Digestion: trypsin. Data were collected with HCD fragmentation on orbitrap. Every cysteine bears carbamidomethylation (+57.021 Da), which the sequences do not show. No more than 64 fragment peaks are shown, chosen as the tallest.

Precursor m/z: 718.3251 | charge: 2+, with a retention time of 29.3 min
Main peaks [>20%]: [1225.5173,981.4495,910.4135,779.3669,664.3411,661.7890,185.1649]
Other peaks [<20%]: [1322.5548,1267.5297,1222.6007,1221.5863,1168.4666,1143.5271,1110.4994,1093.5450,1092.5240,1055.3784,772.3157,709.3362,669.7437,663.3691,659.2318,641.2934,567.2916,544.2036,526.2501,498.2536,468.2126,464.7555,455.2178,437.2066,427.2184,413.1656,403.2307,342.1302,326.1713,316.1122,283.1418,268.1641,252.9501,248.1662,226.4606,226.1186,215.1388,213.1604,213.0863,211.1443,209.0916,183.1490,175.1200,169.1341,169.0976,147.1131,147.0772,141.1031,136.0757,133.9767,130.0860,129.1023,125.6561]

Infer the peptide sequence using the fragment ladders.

The precursor's neutral mass is 1434.636 Da, given m/z 718.3251 and charge 2+.

Here is the y series, read from the C-terminus and starting from water plus a proton (19.018):
y1 175.1200: +156.1022 = R
y 567.2916: +392.1716 = an open gap
y 664.3411: +97.0495 = P
y 779.3669: +115.0258 = D
y 910.4135: +131.0466 = M
y 981.4495: +71.0360 = A
y 1110.4994: +129.0499 = E
y 1225.5173: +115.0179 = D
y 1322.5548: +97.0375 = P
Mass difference, last y ion to MH+: 113.09 = L/I

Series: b; read from: N-terminus; start: a proton (1.007):
b2 211.1443: +210.1370 = a gap (could be L/I + P, in either order)
b3 326.1713: +115.0270 = D
b4 455.2178: +129.0465 = E
b5 526.2501: +71.0323 = A
b7 772.3157: +246.0656 = a gap (could be D + M, in either order)

That gives LPDEAMDP<392.1716>R; these steps do not settle the rest. Mass does not tell L from I, so L stands for either.

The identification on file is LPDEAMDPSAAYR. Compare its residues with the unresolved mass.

SAAY weighs 392.170, for the gap of 392.1716.
Peptide mass: 1434.645 Da (calculated).

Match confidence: 0.90
Assignments: {"664.3411": "y6+", "661.7890": "y12++", "1225.5173": "y11+", "910.4135": "y8+", "779.3669": "y7+", "981.4495": "y9+", "183.1490": "a2+", "1110.4994": "y10+", "213.0863": "int(PD)", "136.0757": "Y immonium", "342.1302": "int(PDE)", "413.1656": "int(PDEA)", "659.2318": "int(PDEAMD)", "772.3157": "b7+", "455.2178": "b4+", "526.2501": "b5+", "211.1443": "b2+", "175.1200": "y1+", "316.1122": "int(DEA)", "326.1713": "b3+", "437.2066": "b4-H2O+", "427.2184": "a4+", "709.3362": "p-H2O++", "1322.5548": "y12+", "567.2916": "y5+", "498.2536": "a5+"}